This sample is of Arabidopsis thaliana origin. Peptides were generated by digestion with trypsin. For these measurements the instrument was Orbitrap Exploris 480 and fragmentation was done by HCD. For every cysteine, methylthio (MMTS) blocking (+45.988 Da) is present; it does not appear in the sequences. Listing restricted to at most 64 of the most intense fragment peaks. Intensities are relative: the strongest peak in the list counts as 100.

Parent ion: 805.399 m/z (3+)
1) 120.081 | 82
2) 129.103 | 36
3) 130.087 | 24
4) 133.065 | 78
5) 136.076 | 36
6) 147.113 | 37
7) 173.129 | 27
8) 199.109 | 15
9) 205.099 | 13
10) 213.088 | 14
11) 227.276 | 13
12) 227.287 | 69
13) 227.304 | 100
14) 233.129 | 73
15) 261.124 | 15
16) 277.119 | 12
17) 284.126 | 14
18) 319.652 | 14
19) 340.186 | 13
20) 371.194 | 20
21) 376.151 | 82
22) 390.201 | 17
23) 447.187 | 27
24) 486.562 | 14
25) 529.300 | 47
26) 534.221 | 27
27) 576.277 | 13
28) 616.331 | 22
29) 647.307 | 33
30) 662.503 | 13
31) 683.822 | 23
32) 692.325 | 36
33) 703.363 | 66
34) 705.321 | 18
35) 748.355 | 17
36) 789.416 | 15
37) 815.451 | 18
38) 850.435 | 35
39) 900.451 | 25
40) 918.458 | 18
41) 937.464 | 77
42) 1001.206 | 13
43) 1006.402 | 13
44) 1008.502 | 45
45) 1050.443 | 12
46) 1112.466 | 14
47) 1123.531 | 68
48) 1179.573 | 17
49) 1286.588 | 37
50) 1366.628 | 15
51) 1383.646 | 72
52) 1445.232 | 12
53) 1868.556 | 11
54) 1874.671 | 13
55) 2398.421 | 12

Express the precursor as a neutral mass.
Using (m/z − 1.00728) × 3, the mass is 2413.175 Da.

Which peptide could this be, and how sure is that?
QELFETIGIPYDASFSSPDAVK, 99%

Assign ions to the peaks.
376.151 → internal PYD
120.081 → immonium F
937.464 → y9+
233.129 → internal PY-CO
1383.646 → y13+
1123.531 → y11+
703.363 → y7+
529.300 → y5+
1008.502 → y10+
1286.588 → y12+
147.113 → y1+
136.076 → immonium Y
692.325 → y13++
129.103 → y1-H2O+
850.435 → y8+
647.307 → b5+
447.187 → internal PYDA
534.221 → internal PYDAS
900.451 → b8-H2O+
130.087 → y1-NH3+
616.331 → y6+
371.194 → b3+
918.458 → b8+
390.201 → internal ELF
748.355 → b6+
1366.628 → y13-NH3+
261.124 → internal PY
213.088 → internal PD
284.126 → internal PDA
277.119 → internal FE

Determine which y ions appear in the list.
y1, y5, y6, y7, y8, y9, y10, y11, y12 and y13.

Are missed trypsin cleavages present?
No missed sites.